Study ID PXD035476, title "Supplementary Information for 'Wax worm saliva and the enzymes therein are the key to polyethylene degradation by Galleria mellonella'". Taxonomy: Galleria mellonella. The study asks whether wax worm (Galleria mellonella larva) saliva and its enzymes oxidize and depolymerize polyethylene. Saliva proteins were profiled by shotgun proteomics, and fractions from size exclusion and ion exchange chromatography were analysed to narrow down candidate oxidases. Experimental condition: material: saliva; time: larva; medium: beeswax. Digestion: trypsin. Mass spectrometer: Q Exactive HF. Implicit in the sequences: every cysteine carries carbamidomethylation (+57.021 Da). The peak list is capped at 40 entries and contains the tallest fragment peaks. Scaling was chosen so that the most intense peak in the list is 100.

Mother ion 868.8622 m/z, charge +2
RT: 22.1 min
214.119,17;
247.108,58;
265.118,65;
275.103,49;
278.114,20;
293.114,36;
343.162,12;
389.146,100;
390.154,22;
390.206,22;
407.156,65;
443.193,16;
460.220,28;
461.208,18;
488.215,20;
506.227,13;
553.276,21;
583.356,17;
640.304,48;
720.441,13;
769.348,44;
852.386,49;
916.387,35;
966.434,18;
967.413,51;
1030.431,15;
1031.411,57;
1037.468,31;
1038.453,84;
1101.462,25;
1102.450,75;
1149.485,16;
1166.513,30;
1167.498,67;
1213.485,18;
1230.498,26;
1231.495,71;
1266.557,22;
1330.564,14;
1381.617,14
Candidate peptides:
#1 EYNVEAN(+0.98)M(+15.99)ESYTNR: 98%
Theoretical neutral mass: 1735.6995 Da; Precursor error: +5.9 ppm; From protein: Arylphorin (LOC113516268, Q24995); Location: 63-76
Fragment assignments:
390.206: y(3)
553.276: y(4)
640.304: y(5)
769.348: y(6)
916.387: y(7)
1031.411: y(8)
1102.450: y(9)
1231.495: y(10)
1330.564: y(11)
293.114: b(2)
407.156: b(3)
506.227: b(4)
852.386: y(7)-CH4SO
967.413: y(8)-CH4SO
1038.453: y(9)-CH4SO
1167.498: y(10)-CH4SO
1213.485: y(10)-H2O
1266.557: y(11)-CH4SO
275.103: b(2)-H2O
389.146: b(3)-H2O
488.215: b(4)-H2O
265.118: a(2)
214.119: internal NV
278.114: internal YN
343.162: internal NVE